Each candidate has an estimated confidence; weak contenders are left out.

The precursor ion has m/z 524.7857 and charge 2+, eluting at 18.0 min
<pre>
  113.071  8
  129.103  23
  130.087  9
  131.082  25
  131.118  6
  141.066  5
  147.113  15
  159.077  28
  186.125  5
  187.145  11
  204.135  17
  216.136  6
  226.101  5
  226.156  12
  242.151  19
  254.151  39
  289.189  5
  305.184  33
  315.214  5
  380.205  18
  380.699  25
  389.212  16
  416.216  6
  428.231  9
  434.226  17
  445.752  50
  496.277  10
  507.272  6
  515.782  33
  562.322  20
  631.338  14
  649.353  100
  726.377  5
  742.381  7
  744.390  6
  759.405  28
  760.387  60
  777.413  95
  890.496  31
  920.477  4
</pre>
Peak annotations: 129.103 = y1-H2O, 130.087 = y1-NH3, 131.082 = a2, 141.066 = b2-H2O, 147.113 = y1, 159.077 = b2, 186.125 = y2-H2O, 204.135 = y2, 216.136 = internal SK, 242.151 = internal IQ, 254.151 = b3-H2O, 305.184 = y3, 380.205 = y7-H2O^2+, 380.699 = y7-NH3^2+, 389.212 = y7^2+, 416.216 = y4-H2O, 434.226 = y4, 445.752 = y8^2+, 496.277 = y9^2+, 515.782 = precursor-H2O^2+, 562.322 = y5, 631.338 = y6-H2O, 649.353 = y6, 726.377 = b7-H2O, 744.390 = b7, 759.405 = y7-H2O, 760.387 = y7-NH3, 777.413 = y7, 890.496 = y8
Rank 1: GTIQSKETGK
Est. probability: 99%
Modifications: none
Protein: Myosin-4-like (LOC110075059, A0ABM5FM93)
Location: 50-59
Observed mass: 1047.557 Da
Residues whose order the peaks leave open: none

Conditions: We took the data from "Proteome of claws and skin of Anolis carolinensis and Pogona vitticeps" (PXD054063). Organisms in this study: Anolis carolinensis and Pogona vitticeps. Recorded for this sample: material: back skin. Digested with trypsin. Instrument: Orbitrap Exploris 480, HCD.